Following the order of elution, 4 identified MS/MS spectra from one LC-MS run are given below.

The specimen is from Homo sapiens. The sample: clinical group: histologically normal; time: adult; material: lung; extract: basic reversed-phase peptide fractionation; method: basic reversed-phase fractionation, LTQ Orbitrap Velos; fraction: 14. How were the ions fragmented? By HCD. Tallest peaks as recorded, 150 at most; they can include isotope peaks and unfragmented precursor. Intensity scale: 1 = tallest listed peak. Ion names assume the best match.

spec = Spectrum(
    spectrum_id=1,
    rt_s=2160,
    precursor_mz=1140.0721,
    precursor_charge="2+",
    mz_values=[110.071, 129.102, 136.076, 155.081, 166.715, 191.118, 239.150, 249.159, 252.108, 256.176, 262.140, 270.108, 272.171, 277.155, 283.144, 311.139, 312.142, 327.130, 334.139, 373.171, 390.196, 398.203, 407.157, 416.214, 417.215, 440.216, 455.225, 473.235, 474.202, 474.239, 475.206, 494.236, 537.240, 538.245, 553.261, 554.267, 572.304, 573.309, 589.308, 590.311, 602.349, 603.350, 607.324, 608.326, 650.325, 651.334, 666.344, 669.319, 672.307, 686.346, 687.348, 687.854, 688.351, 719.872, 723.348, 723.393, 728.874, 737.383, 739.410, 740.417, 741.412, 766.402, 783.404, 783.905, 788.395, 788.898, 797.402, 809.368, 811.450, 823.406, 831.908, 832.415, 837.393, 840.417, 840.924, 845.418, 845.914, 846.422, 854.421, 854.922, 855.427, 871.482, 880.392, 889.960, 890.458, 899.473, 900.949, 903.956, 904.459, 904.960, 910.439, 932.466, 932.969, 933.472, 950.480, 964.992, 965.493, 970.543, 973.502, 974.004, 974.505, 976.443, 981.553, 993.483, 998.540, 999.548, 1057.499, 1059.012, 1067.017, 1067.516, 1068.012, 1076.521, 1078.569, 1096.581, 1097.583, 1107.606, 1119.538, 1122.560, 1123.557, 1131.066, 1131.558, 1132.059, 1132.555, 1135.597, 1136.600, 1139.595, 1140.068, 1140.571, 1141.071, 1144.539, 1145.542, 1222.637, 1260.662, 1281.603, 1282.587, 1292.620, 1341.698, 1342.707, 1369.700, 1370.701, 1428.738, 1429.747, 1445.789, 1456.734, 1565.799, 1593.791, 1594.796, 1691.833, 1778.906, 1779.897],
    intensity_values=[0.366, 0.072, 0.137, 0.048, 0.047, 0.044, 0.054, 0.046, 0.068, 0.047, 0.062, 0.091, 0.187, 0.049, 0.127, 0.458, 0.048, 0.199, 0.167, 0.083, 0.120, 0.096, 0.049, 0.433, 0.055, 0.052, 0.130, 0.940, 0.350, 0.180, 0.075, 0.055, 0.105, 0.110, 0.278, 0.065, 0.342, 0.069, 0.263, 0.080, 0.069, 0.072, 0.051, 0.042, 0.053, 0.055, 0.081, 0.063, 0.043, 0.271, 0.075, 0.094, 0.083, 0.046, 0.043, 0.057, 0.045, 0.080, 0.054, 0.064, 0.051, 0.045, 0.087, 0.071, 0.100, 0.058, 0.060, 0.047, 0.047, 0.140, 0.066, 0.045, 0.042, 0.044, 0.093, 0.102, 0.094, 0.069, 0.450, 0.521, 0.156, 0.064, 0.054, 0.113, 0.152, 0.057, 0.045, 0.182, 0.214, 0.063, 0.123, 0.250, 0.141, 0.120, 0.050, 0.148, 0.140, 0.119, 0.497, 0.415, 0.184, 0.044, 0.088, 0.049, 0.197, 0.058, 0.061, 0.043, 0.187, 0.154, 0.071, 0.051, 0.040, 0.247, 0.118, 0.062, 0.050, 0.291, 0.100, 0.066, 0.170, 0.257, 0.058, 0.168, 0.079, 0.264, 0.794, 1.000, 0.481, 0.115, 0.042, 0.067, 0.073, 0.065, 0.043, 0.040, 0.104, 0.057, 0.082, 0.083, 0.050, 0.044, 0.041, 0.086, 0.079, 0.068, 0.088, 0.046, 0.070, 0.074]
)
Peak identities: 110.071 is H immonium | 129.102 is y1-H2O | 155.081 is internal PG | 191.118 is a2 | 252.108 is internal HN | 256.176 is internal VR | 262.140 is y2 | 270.108 is internal PGD | 327.130 is internal GPGD | 334.139 is b3 | 398.203 is y4-H2O | 416.214 is y4 | 417.215 is y4 isotope | 455.225 is y5-H2O | 473.235 is y5 | 474.239 is y5 isotope | 572.304 is y6 | 573.309 is y6 isotope | 589.308 is b5 | 590.311 is b5 isotope | 669.319 is y7-NH3 | 686.346 is y7 | 687.348 is y7 isotope | 728.874 is b14 2+ | 788.395 is b15-H2O 2+ | 788.898 is b15-H2O 2+ isotope | 797.402 is b15 2+ | 823.406 is y8 | 845.418 is b16-H2O 2+ | 845.914 is b16-H2O 2+ isotope | 846.422 is b16-H2O 2+ 2nd isotope | 854.421 is b16 2+ | 854.922 is b16 2+ isotope | 855.427 is b16 2+ 2nd isotope | 871.482 is a9 | 899.473 is b9 | 903.956 is b17 2+ | 904.459 is b17 2+ isotope | 904.960 is b17 2+ 2nd isotope | 910.439 is y9 | 932.466 is b18 2+ | 932.969 is b18 2+ isotope | 933.472 is b18 2+ 2nd isotope | 964.992 is y19-NH3 2+ | 965.493 is y19-NH3 2+ isotope | 970.543 is a10 | 973.502 is y19 2+ | 974.004 is y19 2+ isotope | 974.505 is y19 2+ 2nd isotope | 998.540 is b10 | 999.548 is b10 isotope | 1057.499 is y10 | 1067.017 is b21 2+ | 1067.516 is b21 2+ isotope | 1068.012 is b21 2+ 2nd isotope | 1107.606 is a11 | 1131.066 is prec-H2O 2+ | 1131.558 is prec-NH3 2+ | 1132.059 is prec-NH3 2+ isotope | 1132.555 is prec-NH3 2+ 2nd isotope | 1135.597 is b11 | 1136.600 is b11 isotope | 1140.068 is prec 2+ | 1140.571 is prec 2+ isotope | 1141.071 is prec 2+ 2nd isotope | 1144.539 is y11 | 1145.542 is y11 isotope | 1222.637 is b12 | 1281.603 is y12 | 1341.698 is a13 | 1342.707 is a13 isotope | 1369.700 is b13 | 1370.701 is b13 isotope | 1428.738 is a14 | 1429.747 is a14 isotope | 1456.734 is b14 | 1565.799 is a15 | 1593.791 is b15 | 1594.796 is b15 isotope
Proposed peptide: AFDVRPGGVVHSFSHNVGPGDK (0.98)
Formula: C101H151N31O30; Theoretical neutral mass: 2278.1243 Da

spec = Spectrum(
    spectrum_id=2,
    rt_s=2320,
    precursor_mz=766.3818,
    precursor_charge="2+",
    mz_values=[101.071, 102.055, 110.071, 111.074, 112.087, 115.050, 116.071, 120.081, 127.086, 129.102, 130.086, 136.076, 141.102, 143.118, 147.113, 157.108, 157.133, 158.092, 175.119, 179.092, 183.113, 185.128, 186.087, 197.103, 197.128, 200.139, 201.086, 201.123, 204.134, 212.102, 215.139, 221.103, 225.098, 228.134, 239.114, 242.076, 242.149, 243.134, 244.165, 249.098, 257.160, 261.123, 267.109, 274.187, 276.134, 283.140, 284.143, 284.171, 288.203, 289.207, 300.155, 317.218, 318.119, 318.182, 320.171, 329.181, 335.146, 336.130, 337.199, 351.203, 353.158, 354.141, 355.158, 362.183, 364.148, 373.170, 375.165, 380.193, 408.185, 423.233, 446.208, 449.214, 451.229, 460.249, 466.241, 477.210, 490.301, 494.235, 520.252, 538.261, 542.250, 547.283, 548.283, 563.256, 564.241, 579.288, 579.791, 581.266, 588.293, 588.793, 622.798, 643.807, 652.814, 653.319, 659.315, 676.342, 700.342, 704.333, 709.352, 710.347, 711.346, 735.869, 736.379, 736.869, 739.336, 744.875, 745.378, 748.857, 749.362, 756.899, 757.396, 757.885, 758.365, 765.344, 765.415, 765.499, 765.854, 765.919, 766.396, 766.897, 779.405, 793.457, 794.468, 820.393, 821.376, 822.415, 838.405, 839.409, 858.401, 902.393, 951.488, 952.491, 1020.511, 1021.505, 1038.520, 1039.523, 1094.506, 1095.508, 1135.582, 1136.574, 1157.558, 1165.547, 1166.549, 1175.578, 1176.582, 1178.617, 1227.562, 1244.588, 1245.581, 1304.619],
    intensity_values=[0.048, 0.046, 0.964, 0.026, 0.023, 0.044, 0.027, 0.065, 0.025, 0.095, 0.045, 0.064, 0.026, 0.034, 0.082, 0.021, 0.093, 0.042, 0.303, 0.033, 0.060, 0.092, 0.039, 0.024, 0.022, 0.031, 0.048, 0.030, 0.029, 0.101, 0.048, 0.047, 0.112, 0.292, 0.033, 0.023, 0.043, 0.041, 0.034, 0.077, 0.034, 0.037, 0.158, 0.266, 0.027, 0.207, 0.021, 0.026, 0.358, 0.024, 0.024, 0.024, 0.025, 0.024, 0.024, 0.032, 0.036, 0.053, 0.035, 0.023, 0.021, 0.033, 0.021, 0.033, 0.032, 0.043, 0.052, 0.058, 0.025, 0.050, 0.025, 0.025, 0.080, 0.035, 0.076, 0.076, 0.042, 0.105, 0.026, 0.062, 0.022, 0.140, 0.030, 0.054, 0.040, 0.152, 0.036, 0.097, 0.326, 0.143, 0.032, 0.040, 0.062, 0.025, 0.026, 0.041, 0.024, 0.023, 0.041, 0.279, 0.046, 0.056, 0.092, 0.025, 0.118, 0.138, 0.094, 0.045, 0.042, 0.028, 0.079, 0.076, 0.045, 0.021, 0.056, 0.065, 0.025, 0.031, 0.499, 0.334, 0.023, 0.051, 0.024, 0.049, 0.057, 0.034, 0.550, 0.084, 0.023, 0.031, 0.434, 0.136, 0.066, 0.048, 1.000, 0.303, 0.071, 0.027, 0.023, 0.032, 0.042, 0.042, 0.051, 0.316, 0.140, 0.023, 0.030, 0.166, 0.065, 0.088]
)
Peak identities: 101.071 is Q immonium | 102.055 is E immonium | 110.071 is H immonium | 111.074 is H immonium isotope | 112.087 is R-NH3 immonium | 115.050 is b1 | 136.076 is Y immonium | 157.108 is y1-H2O | 158.092 is y1-NH3 | 175.119 is y1 | 183.113 is internal SI-H2O | 197.103 is internal HS-CO | 200.139 is a2 | 201.123 is internal SI | 215.139 is internal LE-CO | 225.098 is internal HS | 228.134 is b2 | 239.114 is internal EH-CO | 242.149 is internal IQ | 243.134 is internal LE | 249.098 is internal EH-H2O | 257.160 is y2-NH3 | 267.109 is internal EH | 274.187 is y2 | 329.181 is a3 | 336.130 is internal EHS-H2O | 354.141 is internal EHS | 362.183 is internal LEH-H2O | 373.170 is internal SGEV | 380.193 is internal LEH | 460.249 is y4 | 466.241 is a4 | 494.235 is b4 | 547.283 is y5 | 548.283 is y5 isotope | 563.256 is b5-H2O | 579.288 is y10-H2O 2+ | 579.791 is y10-H2O 2+ isotope | 581.266 is b5 | 588.293 is y10 2+ | 588.793 is y10 2+ isotope | 643.807 is y11-H2O 2+ | 652.814 is y11 2+ | 653.319 is y11 2+ isotope | 676.342 is b6-H2O | 709.352 is y12 2+ | 710.347 is y6 | 711.346 is y6 isotope | 820.393 is y7-H2O | 821.376 is y7-NH3 | 822.415 is b7 | 838.405 is y7 | 839.409 is y7 isotope | 951.488 is y8 | 952.491 is y8 isotope | 1020.511 is y9-H2O | 1038.520 is y9 | 1039.523 is y9 isotope | 1157.558 is y10-H2O | 1175.578 is y10 | 1176.582 is y10 isotope | 1304.619 is y11
Proposed peptide: (carb)-ALEHSIQYSGEVR (0.99)
Formula: C65H102N20O23; Theoretical neutral mass: 1530.7427 Da

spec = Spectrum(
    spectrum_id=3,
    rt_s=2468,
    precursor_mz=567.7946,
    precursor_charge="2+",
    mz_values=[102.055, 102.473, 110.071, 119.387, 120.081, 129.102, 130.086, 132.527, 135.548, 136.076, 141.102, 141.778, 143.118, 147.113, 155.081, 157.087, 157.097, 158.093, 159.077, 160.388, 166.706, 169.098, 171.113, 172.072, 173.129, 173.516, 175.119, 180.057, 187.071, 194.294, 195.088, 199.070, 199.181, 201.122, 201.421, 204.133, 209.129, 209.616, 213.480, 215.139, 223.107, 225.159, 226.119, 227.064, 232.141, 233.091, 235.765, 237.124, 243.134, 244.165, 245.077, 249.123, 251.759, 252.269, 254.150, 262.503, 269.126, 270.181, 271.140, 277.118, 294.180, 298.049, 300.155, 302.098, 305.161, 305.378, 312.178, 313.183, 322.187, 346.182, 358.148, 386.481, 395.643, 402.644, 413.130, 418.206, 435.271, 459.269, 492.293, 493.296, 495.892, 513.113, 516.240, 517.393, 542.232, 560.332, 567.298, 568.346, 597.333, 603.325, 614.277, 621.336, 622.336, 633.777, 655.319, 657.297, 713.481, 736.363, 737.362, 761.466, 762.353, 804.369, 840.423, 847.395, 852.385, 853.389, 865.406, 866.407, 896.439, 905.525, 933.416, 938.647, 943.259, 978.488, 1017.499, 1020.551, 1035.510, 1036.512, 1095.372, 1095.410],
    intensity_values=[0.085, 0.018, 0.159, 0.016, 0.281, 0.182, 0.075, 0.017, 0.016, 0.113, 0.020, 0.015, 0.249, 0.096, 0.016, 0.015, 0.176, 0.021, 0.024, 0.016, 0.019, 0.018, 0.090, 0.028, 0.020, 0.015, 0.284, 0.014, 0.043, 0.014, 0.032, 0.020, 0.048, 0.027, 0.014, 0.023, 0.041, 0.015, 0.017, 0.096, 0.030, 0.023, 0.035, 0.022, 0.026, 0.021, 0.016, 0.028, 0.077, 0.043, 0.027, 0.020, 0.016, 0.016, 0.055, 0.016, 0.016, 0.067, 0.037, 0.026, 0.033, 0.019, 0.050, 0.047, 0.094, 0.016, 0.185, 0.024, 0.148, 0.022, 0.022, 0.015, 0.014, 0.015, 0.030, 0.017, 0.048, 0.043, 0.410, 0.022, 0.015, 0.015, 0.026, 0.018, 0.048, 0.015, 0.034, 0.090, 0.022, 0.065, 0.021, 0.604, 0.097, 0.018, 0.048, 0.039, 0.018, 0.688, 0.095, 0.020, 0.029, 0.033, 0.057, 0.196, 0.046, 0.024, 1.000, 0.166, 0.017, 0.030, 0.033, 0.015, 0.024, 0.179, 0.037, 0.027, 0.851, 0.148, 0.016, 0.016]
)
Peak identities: 102.055 is E immonium | 120.081 is F immonium | 129.102 is a2 | 143.118 is internal GI-CO | 157.097 is b2 | 158.093 is y1-NH3 | 159.077 is internal EG-CO | 171.113 is internal GI | 175.119 is y1 | 187.071 is internal EG | 215.139 is internal IQ(deam)-CO | 243.134 is internal IQ(deam) | 245.077 is internal Q(deam)D | 270.181 is b3 | 300.155 is internal GIQ(deam) | 302.098 is internal DEG | 305.161 is y2-NH3 | 322.187 is y2 | 435.271 is y3 | 492.293 is y4 | 493.296 is y4 isotope | 603.325 is y5-H2O | 621.336 is y5 | 622.336 is y5 isotope | 736.363 is y6 | 737.362 is y6 isotope | 847.395 is y7-H2O | 865.406 is y7 | 866.407 is y7 isotope | 978.488 is y8 | 1017.499 is y9-H2O | 1035.510 is y9 | 1036.512 is y9 isotope
Proposed peptide: VGIQ(deam)DEGIFR (0.99)
Formula: C50H79N13O17; Theoretical neutral mass: 1133.5717 Da

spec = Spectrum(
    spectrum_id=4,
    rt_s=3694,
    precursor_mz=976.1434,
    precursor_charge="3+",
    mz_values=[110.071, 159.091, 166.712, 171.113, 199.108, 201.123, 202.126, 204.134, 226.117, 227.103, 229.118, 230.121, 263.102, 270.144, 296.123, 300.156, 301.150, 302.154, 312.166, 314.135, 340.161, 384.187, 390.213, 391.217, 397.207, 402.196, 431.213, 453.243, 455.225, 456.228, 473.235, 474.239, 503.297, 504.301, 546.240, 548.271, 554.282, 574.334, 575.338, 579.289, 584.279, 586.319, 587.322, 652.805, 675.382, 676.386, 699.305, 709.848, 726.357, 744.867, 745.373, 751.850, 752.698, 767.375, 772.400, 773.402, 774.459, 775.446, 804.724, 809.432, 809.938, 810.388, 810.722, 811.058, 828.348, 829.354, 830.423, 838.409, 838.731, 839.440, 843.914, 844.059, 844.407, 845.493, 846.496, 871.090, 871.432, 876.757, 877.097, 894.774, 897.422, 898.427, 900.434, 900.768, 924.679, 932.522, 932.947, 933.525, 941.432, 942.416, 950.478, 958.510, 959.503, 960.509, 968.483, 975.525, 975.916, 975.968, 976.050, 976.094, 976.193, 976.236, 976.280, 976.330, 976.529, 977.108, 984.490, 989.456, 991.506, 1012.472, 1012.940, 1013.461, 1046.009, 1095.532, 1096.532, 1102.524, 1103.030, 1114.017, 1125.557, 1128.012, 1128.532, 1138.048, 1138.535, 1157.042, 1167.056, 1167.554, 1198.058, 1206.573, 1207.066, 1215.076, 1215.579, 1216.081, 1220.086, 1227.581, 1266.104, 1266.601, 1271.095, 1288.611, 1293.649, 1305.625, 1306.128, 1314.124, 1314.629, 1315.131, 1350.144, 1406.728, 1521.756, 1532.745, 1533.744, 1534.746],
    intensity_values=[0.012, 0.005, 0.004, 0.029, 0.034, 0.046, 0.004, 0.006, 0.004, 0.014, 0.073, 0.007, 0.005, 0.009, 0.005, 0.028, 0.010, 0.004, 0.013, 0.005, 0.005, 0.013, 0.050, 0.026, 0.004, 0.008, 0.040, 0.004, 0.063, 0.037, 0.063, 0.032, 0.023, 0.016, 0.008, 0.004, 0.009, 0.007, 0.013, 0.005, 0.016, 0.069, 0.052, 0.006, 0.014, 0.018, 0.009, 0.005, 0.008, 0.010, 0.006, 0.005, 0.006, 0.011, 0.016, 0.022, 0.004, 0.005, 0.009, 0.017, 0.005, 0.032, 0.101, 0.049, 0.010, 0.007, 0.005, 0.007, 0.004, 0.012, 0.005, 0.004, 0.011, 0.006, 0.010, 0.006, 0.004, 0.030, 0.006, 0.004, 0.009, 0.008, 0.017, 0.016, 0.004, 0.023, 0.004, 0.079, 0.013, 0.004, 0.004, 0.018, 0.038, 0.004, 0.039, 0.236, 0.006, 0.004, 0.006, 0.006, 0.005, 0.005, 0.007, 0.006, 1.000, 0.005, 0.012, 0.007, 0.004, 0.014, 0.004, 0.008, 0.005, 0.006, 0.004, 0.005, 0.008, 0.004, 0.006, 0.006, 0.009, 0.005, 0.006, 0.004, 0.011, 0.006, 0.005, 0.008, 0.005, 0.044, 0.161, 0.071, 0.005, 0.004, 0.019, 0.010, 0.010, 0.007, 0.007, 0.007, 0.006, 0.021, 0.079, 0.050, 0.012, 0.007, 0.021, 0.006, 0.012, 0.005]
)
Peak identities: 110.071 is H immonium | 201.123 is a2 | 202.126 is a2 isotope | 226.117 is internal PGA | 229.118 is b2 | 230.121 is b2 isotope | 270.144 is internal APT | 300.156 is b3 | 312.166 is y3 | 340.161 is internal PGAN | 397.207 is b4 | 453.243 is internal PGANL | 554.282 is y12-H2O 2+ | 584.279 is y7 | 699.305 is y8 | 828.348 is y9 | 829.354 is y9 isotope | 941.432 is y10 | 984.490 is b19-H2O 2+ | 1012.472 is y11 | 1095.532 is b11-H2O | 1096.532 is b11-H2O isotope | 1102.524 is y21 2+ | 1103.030 is y21 2+ isotope | 1125.557 is y12 | 1138.048 is y22 2+ | 1206.573 is y24-NH3 2+ | 1207.066 is y24-NH3 2+ isotope | 1215.076 is y24 2+ | 1220.086 is b24-H2O 2+ | 1288.611 is y13 | 1305.625 is y26-NH3 2+ | 1306.128 is y26-NH3 2+ isotope | 1314.124 is y26 2+ | 1532.745 is y15
Proposed peptide: DLAPTPGANLYGSHPFYLALEDGGSAHGV (0.99)
Formula: C132H192N34O42; Theoretical neutral mass: 2925.3933 Da